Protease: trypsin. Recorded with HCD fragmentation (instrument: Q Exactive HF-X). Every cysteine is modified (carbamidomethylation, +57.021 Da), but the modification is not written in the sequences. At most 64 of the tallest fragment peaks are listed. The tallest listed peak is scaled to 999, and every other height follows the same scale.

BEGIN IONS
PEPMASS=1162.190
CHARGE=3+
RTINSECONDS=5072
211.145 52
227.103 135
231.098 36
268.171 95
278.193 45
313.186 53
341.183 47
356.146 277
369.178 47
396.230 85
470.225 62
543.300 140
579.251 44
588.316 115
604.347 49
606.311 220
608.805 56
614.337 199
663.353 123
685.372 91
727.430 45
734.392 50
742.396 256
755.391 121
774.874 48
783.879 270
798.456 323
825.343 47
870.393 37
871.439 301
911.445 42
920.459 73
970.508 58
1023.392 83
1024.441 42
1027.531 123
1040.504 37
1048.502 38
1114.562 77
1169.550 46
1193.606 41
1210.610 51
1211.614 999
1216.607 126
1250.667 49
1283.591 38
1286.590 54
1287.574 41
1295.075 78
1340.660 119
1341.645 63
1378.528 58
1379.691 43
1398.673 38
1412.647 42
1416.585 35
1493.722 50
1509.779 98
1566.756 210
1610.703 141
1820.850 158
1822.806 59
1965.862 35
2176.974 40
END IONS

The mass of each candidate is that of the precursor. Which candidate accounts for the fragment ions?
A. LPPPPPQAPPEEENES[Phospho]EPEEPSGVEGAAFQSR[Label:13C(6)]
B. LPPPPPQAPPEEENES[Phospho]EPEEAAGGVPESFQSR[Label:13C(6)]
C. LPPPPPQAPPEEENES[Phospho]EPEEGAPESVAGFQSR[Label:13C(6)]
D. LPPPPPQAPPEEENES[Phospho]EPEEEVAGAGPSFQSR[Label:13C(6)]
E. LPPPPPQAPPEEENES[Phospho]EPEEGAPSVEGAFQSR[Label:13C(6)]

A. Match counts for b and y ions: 19 for A, 12 for B, 12 for C, 12 for D and 13 for E.

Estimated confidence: 99%
Matched peaks:
b2+ 211.145
internal-PE 227.103
y2+ 268.171
internal-PSGV 341.183
internal-PEE 356.146
y3+ 396.230
internal-PSGVE 470.225
y4+ 543.300
internal-PPPPQA 588.316
y12++ 606.311
y5+ 614.337
y6+ 685.372
y7+ 742.396
y15-H2O++ 774.874
y15++ 783.879
b8+ 798.456
y8+ 871.439
y9+ 970.508
y10+ 1027.531
y11+ 1114.562
y12-H2O+ 1193.606
y12+ 1211.614
y24-H3PO4++ 1295.075
y13+ 1340.660
b13+ 1379.691
b14+ 1493.722
y15+ 1566.756
b17-H3PO4+ 1820.850